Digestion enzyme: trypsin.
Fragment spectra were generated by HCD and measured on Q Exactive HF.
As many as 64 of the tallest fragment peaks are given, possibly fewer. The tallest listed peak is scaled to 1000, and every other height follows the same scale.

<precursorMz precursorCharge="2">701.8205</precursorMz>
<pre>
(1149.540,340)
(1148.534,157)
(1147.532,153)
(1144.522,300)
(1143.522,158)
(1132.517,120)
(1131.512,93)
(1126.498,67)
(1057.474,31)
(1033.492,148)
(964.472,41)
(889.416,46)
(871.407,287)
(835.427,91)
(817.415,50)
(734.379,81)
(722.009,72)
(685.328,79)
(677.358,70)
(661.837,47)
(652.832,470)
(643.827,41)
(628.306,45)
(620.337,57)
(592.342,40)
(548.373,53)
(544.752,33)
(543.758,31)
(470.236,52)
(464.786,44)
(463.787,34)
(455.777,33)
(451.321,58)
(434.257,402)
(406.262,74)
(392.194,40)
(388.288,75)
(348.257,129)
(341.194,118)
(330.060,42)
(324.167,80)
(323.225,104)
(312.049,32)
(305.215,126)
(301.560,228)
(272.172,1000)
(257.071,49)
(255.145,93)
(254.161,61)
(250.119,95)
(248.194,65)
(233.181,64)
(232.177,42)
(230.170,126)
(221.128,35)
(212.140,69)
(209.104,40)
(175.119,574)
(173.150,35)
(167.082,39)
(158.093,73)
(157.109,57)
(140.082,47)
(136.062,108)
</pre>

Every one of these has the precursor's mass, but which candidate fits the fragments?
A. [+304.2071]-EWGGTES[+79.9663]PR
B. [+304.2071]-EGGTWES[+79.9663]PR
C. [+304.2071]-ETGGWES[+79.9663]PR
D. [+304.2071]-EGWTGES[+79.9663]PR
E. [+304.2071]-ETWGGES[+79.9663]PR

Answer A: [+304.2071]-EWGGTES[+79.9663]PR. Matched fragment ions of the b and y series: 8 for A, 5 for B, 5 for C, 6 for D and 5 for E.

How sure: 99%
Labelled peaks:
m/z 272.172: y2
m/z 175.119: y1
m/z 652.832: p-H3PO4++
m/z 434.257: b1
m/z 871.407: y8-H3PO4
m/z 1033.492: b7-H3PO4
m/z 305.215: cleaved tag
m/z 341.194: y3-H3PO4
m/z 255.145: y2-NH3
m/z 835.427: b5
m/z 734.379: b4
m/z 685.328: y7-H3PO4
m/z 406.262: a1
m/z 158.093: y1-NH3
m/z 677.358: b3
m/z 254.161: y2-H2O
m/z 620.337: b2
m/z 157.109: y1-H2O
m/z 470.236: y4-H3PO4
m/z 817.415: b5-H2O
m/z 628.306: y6-H3PO4
m/z 964.472: b6
m/z 592.342: a2